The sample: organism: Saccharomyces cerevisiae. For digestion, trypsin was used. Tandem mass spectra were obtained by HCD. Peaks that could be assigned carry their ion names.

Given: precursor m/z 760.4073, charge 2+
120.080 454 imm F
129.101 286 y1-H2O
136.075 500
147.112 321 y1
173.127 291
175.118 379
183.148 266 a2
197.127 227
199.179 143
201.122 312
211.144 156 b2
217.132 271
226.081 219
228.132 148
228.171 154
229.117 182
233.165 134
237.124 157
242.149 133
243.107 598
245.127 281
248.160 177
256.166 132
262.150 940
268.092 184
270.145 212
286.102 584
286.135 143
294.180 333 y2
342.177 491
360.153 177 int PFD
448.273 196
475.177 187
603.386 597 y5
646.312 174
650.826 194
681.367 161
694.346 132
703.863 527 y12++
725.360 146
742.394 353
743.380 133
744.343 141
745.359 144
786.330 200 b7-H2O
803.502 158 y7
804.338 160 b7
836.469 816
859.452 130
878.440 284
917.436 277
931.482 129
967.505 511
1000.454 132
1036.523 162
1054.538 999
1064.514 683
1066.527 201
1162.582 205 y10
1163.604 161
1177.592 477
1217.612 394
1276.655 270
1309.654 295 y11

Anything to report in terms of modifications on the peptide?
No, none.

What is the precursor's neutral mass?
Taking the proton mass 1.00728 off the m/z and then multiplying by 2 gives 1518.800 Da.

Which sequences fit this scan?
LPFDDESIPVLFK - very strong, 99%

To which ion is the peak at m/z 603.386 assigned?
The m/z 603.386 peak is y5, meaning the last 5 residues (PVLFK), charge 1+.